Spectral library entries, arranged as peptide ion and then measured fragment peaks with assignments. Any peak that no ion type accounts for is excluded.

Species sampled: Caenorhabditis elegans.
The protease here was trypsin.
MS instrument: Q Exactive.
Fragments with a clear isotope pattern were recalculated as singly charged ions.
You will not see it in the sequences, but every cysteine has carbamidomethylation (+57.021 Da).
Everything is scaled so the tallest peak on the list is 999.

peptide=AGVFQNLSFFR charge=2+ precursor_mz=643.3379
175.118 136 y1
228.134 322 b3
556.284 340 y4
783.416 999 y6
911.471 642 y7
1058.533 262 y8
Certainty: 0.99

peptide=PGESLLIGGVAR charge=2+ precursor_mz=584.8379
155.081 270 b2
175.119 315 y1
284.124 539 b3
572.351 480 y6
685.435 999 y7
885.550 247 y9
1071.614 625 y11
Certainty: 0.99